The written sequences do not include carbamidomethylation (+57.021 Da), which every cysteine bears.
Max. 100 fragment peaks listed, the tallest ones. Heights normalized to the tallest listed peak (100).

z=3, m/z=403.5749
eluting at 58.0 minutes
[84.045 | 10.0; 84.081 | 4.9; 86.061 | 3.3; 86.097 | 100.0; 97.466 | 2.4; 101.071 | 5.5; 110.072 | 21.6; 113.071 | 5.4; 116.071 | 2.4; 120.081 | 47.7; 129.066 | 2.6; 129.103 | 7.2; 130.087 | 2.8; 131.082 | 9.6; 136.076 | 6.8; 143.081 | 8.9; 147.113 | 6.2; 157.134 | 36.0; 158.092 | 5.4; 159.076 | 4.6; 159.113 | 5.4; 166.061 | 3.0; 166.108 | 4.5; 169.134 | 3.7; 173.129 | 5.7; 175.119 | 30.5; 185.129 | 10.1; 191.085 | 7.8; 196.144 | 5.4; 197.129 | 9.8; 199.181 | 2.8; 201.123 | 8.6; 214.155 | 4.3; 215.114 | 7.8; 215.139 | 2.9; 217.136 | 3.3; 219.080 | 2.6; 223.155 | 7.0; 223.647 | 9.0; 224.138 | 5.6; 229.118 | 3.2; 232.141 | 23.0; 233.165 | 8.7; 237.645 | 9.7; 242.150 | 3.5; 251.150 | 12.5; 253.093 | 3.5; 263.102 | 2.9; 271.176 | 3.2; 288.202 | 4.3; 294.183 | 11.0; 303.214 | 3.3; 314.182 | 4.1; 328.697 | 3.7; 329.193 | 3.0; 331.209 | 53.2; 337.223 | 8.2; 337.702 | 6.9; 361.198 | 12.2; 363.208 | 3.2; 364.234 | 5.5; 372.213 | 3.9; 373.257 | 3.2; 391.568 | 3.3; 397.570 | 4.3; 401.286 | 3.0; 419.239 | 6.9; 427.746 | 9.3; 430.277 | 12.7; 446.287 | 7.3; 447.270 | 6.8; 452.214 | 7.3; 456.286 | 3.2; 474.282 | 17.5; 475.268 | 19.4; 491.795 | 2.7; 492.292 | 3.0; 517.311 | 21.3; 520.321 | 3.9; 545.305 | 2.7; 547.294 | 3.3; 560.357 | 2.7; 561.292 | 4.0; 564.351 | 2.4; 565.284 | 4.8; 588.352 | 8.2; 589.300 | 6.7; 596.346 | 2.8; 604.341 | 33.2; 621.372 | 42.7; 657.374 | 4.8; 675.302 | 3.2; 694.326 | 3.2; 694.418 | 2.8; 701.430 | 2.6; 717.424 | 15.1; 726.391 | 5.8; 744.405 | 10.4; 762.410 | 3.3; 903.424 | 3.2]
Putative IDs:
#1 QLLHLSSVVGR, firm
Molecular formula: C53H93N17O15
Calculated monoisotopic mass: 1207.7037 Da
Backbone bonds with an ion: 9 of 10
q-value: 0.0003
Marked peaks:
84.045,imm. Q-NH3
86.097,imm. L/I
101.071,a1
110.072,imm. H
158.092,y1-NH3
166.108,y3++
173.129,internal-LS-CO
175.119,y1
201.123,internal-LS
214.155,a2
215.114,y2-NH3
223.155,internal-LH-CO
224.138,b2-H2O
232.141,y2
237.645,b4-H2O++
242.150,b2
251.150,internal-LH
314.182,y3-NH3
331.209,y3
337.223,b3-H2O
337.702,b6-H2O++
364.234,internal-LLH
397.570,prec-H2O+++
427.746,y8++
430.277,y4
474.282,b4-H2O
475.268,b4-NH3
492.292,b4
517.311,y5
588.352,b5-NH3
604.341,y6
717.424,y7
762.410,b7-NH3

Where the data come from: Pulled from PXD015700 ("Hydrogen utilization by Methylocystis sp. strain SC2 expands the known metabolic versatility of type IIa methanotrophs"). Source organism: Methylocystis hydrogenophila. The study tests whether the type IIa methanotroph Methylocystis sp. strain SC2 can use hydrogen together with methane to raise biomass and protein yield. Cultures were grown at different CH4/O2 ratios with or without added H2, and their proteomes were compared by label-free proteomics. The sample: strain: SC2; material: cells. Protease for the digest: trypsin. Mass spectrometer used: Q Exactive.